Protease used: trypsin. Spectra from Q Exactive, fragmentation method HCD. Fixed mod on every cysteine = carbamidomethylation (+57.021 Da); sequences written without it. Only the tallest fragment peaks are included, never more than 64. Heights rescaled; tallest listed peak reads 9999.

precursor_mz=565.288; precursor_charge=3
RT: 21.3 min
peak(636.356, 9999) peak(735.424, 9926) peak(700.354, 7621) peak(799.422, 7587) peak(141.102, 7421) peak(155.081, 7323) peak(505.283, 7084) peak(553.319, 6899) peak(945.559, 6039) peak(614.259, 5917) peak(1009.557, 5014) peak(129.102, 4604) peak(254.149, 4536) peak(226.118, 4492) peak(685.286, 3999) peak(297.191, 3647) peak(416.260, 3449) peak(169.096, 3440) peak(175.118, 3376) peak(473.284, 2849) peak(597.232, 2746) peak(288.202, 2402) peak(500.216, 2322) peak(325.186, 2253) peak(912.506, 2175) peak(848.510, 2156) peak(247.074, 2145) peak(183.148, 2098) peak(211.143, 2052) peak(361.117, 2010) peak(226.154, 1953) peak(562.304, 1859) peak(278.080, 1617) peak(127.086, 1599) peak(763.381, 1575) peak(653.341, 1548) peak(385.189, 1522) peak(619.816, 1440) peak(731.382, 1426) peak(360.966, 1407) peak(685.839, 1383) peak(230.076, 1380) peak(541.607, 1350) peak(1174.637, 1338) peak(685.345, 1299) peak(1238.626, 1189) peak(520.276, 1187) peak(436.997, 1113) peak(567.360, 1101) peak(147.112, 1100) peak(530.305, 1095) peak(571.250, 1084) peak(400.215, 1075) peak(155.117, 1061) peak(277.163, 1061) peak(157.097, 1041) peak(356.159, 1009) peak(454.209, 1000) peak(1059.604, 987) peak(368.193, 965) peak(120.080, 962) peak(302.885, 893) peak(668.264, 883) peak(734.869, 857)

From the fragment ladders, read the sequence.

Precursor neutral mass is 1692.842 Da (m/z 565.288, charge state 3+).

y ions in order from the C-terminus, measured from water plus a proton (19.018):
y1 175.118: +156.100 = R
y2 288.202: +113.084 = L/I
y3 416.260: +128.058 = Q
y4 553.319: +137.059 = H
y5 700.354: +147.035 = M(+15.99)
y6 799.422: +99.068 = V
y7 912.506: +113.084 = L/I
y8 1009.557: +97.051 = P
y10 1238.626: +229.069 = maybe D + N; order not shown
From the end of the y ladder to the whole peptide (MH+): 455.22 = an unread stretch

For the b series, read from the N-terminus and start from a proton (1.007):
b2 169.096: +168.089 = maybe A + P; order not shown
b3 226.118: +57.022 = G
b4 325.186: +99.068 = V
b6 571.250: +246.064 = maybe D + M; order not shown

b 325.186 plus y 1238.626 differs from the neutral mass plus two protons by 131.04 = M
b 571.250 plus y 1238.626 differs from the neutral mass plus two protons by 115.02 = D
b 571.250 plus y 1009.557 differs from the neutral mass plus two protons by 114.05 = N

The steps fix <168.089>GVMDNPLVM[Oxidation]HQLR, where a mass stands for residues that they leave open. Any L could be I.

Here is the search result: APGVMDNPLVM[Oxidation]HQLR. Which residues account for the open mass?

168.089 = AP (calculated 168.090)
Its calculated mass is 1692.844 Da, and the precursor gives 1692.842.

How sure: 99%
Identified fragments:
mz,ion
175.118,y(1)
288.202,y(2)
416.260,y(3)
553.319,y(4)
277.163,y(4)²⁺
700.354,y(5)
799.422,y(6)
400.215,y(6)²⁺
912.506,y(7)
1009.557,y(8)
505.283,y(8)²⁺
562.304,y(9)²⁺
1238.626,y(10)
619.816,y(10)²⁺
734.869,y(12)²⁺
763.381,y(13)²⁺
541.607,y(14)³⁺
169.096,b(2)
226.118,b(3)
325.186,b(4)
571.250,b(6)
636.356,y(5)-CH4SO
735.424,y(6)-CH4SO
848.510,y(7)-CH4SO
945.559,y(8)-CH4SO
473.284,y(8)-CH4SO²⁺
1059.604,y(9)-CH4SO
530.305,y(9)-CH4SO²⁺
1174.637,y(10)-CH4SO
731.382,y(13)-CH4SO²⁺
668.264,b(7)-NH3
141.102,a(2)
297.191,a(4)
127.086,PG-CO internal
129.102,GV-CO internal
155.081,PG internal
157.097,GV internal
183.148,PL-CO internal
211.143,PL internal
230.076,DN internal
247.074,MD internal
254.149,PGV internal
361.117,MDN internal
385.189,PGVM internal
500.216,PGVMD internal
614.259,PGVMDN internal